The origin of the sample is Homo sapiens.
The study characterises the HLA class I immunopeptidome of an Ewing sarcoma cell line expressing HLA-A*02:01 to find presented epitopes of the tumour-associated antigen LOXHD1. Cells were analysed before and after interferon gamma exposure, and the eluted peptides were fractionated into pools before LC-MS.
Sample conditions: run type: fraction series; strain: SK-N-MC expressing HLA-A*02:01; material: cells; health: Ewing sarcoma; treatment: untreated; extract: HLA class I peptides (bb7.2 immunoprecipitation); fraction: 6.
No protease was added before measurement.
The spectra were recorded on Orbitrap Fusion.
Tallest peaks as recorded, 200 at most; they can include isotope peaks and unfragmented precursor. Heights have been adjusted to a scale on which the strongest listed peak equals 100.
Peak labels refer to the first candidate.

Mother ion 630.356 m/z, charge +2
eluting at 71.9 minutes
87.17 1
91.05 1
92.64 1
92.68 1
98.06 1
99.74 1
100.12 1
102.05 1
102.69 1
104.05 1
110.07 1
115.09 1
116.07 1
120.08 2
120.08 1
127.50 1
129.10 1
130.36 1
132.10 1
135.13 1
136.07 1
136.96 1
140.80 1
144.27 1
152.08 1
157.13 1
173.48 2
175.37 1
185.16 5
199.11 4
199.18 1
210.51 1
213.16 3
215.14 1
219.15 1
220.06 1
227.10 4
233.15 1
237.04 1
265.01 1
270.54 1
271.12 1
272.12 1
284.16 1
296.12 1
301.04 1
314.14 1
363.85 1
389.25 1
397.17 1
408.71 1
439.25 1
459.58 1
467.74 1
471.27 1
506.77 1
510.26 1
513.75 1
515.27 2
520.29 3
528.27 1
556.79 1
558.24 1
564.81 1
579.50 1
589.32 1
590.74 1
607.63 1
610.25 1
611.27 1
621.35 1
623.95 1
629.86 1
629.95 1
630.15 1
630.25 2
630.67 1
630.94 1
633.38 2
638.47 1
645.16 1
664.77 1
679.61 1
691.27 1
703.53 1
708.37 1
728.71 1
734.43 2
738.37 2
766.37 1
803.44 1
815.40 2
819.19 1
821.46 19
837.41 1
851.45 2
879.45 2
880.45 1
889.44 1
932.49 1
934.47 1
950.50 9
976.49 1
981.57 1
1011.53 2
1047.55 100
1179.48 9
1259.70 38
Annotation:
102.05,immonium E
104.05,immonium M
132.10,y(1)
185.16,a(2)
199.11,int. PE-CO
213.16,b(2)
215.14,y(2)-H2O
227.10,int. PE
233.15,y(2)
296.12,int. PES-H2O
314.14,int. PES
389.25,y(3)
439.25,b(4)
515.27,y(9)-H2O++
520.29,y(4)
528.27,int. PESTI
564.81,b(10)++
621.35,precursor-H2O++
633.38,y(5)
734.43,y(6)
803.44,y(7)-H2O
821.46,y(7)
932.49,y(8)-H2O
950.50,y(8)
1047.55,y(9)
1259.70,precursor
Top candidate: VIPESTIMRTL
Match confidence: confident, 99%
Modified residues: none | Monoisotopic mass: 1258.6955 Da | Matched intensity: 78% | Source protein: A-kinase anchor protein 9 (AKAP9, Q99996) | Protein positions: 77-87 | Measured neutral mass: 1258.697 Da | Order not fixed by the main ion series: V1-I2